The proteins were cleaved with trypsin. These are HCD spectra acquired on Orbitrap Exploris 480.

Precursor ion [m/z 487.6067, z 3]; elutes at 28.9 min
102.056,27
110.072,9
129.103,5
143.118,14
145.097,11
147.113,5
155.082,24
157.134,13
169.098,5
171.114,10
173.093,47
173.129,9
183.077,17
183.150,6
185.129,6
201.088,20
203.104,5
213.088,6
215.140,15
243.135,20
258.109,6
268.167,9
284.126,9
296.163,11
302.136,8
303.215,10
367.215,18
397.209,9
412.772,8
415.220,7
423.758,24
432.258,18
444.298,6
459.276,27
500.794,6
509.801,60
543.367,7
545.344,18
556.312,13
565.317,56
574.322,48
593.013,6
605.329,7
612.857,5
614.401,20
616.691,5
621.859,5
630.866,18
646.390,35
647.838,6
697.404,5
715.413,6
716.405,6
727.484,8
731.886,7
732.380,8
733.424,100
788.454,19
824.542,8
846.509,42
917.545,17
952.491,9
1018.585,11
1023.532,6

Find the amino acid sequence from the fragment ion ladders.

The precursor has m/z 487.6067 and charge 3+, which gives a neutral mass of 1459.798 Da.

y series, C-terminal end first, starting from the mass of water plus a proton (19.018):
y1 147.113: +128.095 = K
y2 303.215: +156.102 = R
y3 432.258: +129.043 = E
y4 545.344: +113.086 = L/I
y5 646.390: +101.046 = T
y6 733.424: +87.034 = S
y7 846.509: +113.085 = L/I
y8 917.545: +71.036 = A
y9 1018.585: +101.040 = T
Subtracting the last y ion from MH+: 442.22 = a gap (residues unknown)

So far the sequence reads <442.22>TALSTLERK, with masses in place of the unread parts. L is written for L/I.

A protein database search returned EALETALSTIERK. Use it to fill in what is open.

Gap 442.22 -> EALE (442.206)
Whole peptide: calculated 1459.788 Da, measured 1459.798.

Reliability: very high
Fragment matches: a1+ = 102.056, y1-H2O+ = 129.103, y1+ = 147.113, int AL-CO = 157.134, a2+ = 173.093, b2-H2O+ = 183.077, int AL = 185.129, b2+ = 201.088, int TI = 215.140, int LE = 243.135, int ETA-H2O = 284.126, b3-H2O+ = 296.163, int ETA = 302.136, y2+ = 303.215, y6++ = 367.215, int ALET = 415.220, y7++ = 423.758, y3+ = 432.258, y8++ = 459.276, y9-H2O++ = 500.794, y9++ = 509.801, y4+ = 545.344, y10-H2O++ = 565.317, y10++ = 574.322, y11-H2O++ = 621.859, y11++ = 630.866, y5+ = 646.390, y6-H2O+ = 715.413, y6+ = 733.424, y7+ = 846.509, y8+ = 917.545, y9+ = 1018.585
Further peaks fit a co-eluting peptide: VASITLDREHPLAVVGLR/4 at m/z 487.29, with b2+ = 171.114, y4+ = 444.298, y5+ = 543.367, y6+ = 614.401, y7+ = 727.484, y8+ = 824.542